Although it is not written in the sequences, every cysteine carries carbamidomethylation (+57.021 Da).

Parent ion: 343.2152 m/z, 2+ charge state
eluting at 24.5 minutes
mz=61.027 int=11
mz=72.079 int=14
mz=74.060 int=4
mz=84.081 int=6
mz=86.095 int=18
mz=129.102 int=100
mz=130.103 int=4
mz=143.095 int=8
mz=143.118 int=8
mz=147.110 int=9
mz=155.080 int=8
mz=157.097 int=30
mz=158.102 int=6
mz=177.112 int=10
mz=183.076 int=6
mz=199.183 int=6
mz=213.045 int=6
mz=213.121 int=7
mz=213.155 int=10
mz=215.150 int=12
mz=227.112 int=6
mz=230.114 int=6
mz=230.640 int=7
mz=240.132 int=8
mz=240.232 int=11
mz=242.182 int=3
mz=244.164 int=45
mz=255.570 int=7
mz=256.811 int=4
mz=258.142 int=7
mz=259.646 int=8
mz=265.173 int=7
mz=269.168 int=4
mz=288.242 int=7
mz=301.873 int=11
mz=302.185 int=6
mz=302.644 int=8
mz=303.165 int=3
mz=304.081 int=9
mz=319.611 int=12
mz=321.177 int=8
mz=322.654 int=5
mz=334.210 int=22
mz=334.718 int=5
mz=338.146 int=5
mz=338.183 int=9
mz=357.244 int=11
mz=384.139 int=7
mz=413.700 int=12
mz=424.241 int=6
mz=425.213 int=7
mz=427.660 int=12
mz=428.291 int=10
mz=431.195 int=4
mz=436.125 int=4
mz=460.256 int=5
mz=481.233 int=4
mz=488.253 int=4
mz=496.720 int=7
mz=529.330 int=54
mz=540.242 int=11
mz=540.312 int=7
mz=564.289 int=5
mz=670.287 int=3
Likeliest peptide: GVTAIPK
Assignment confidence: 99%
Could also be: none close
Elemental formula: C31H56N8O9
Calculated mass: 684.4170 Da
Error: -1.7 ppm
Intensity explained: 50%
Precursor neutral mass: 684.416 Da
Fragment annotation: imm. V = 72.079, imm. T = 74.060, imm. K-NH3 = 84.081, imm. L/I = 86.095, a2 = 129.102, y1 = 147.110, b2 = 157.097, b3-H2O = 240.132, y2 = 244.164, b3 = 258.142, y5++ = 265.173, precursor-H2O++ = 334.210, y3 = 357.244, y4 = 428.291, y5 = 529.330

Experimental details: The sample originates from Haloferax mediterranei ATCC 33500. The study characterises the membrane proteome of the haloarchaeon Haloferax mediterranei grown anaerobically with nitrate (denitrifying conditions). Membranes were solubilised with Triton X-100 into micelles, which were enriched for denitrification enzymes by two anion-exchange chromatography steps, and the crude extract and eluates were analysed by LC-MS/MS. The sample: strain: R-4 (ATCC 33500); material: membrane fraction (detergent micelles); genotype: wild type; treatment: anaerobic with 50 mM nitrate (denitrifying); time: 6 days anaerobic incubation; medium: 20% salt water with 0.5% yeast extract; extract: Triton X-100 solubilised membrane proteins; method: reversed-phase peptide LC, positive ESI QTOF, Auto MS/MS. The digest was prepared with trypsin. Frag. method: CID.